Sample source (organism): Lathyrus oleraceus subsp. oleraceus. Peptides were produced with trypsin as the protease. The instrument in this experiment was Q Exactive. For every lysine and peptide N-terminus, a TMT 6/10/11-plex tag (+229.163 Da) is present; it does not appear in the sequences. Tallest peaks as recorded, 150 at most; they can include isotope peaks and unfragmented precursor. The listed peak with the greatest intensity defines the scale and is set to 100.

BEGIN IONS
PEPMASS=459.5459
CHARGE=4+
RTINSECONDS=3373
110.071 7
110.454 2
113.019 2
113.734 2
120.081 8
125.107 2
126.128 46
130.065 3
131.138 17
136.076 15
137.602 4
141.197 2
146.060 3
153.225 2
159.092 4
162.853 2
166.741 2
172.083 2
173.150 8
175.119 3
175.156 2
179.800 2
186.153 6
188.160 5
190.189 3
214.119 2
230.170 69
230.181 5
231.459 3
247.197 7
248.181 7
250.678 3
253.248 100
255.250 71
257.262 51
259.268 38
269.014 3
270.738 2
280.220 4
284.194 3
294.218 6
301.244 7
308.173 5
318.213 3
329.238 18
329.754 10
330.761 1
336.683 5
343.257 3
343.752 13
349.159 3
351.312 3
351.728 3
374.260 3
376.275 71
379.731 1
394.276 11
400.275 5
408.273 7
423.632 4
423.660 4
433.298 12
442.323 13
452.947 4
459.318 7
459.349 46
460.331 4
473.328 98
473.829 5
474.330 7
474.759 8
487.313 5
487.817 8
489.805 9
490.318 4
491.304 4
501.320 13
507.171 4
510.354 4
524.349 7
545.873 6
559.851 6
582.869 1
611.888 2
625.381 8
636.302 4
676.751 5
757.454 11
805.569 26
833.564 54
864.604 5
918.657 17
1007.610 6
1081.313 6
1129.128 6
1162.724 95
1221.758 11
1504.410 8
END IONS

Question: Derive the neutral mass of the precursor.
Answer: First m/z − 1.00728, then × 4: 1834.154 Da.

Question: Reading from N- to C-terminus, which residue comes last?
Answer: Lysine, symbol K.

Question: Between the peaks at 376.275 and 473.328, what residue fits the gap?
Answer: The spacing comes out at 97.053. That corresponds to proline (P), residue mass 97.053.

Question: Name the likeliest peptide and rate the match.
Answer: {"KVFITDSLPK": "99%"}

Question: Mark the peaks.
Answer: 120.081 [Imm-F], 126.128 [tag reporter], 131.138 [tag reporter], 230.170 [intact tag], 294.218 [b1(2+)], 343.752 [b2(2+)], 376.275 [y1], 473.328 [y2], 474.330 [y2 iso1], 524.349 [b5(2+)], 625.381 [b7(2+)], 805.569 [a3], 833.564 [b3], 1162.724 [b6]

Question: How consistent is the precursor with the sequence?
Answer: The deviation from the calculated m/z of 459.5457 is +0.5 ppm.

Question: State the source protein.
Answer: Oxalate--CoA ligase (KIW84_012863, A0A9D5GWX9, Pisum sativum), residues 493 to 502.